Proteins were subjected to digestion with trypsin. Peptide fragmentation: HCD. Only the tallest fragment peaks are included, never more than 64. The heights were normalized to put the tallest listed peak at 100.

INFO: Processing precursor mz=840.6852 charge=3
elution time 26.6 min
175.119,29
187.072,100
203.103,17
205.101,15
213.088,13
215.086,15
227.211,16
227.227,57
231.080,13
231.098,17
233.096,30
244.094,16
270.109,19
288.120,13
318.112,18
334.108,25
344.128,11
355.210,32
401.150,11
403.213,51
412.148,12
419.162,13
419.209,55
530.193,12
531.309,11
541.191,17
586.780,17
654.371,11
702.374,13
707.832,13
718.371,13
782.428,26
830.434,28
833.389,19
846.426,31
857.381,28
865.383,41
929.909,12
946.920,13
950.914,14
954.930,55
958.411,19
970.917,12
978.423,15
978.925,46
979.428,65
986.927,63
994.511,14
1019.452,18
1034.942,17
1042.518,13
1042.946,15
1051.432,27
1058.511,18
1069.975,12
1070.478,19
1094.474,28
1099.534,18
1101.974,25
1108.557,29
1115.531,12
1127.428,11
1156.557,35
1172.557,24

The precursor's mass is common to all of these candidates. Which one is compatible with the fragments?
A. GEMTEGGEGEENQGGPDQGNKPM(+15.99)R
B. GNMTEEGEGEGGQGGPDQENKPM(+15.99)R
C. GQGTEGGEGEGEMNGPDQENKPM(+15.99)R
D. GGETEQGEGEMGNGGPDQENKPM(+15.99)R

Selected: A, GEMTEGGEGEENQGGPDQGNKPM(+15.99)R. A count of matched b and y ions gives 18 for A, 4 for B, 3 for C and 4 for D.

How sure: 0.95
Annotated peaks:
175.119  y1
187.072  b2
244.094  int(EGG)
270.109  int(GPD)
288.120  int(TEG)
318.112  b3
355.210  y3-CH4SO
401.150  b4-H2O
419.162  b4
419.209  y3
530.193  b5-H2O
586.780  y11²⁺
654.371  y6-CH4SO
707.832  y13²⁺
718.371  y6
782.428  y7-CH4SO
833.389  y16-CH4SO²⁺
846.426  y7
865.383  y16²⁺
929.909  y17²⁺
954.930  y19-CH4SO²⁺
958.411  y18²⁺
978.423  y19-NH3²⁺
986.927  y19²⁺
994.511  y9-CH4SO
1042.946  y20-NH3²⁺
1051.432  b21²⁺
1058.511  y9
1069.975  y21-CH4SO²⁺
1070.478  y21-CH4SO²⁺ 13C
1101.974  y21²⁺
1108.557  y11-CH4SO
1115.531  y10
1172.557  y11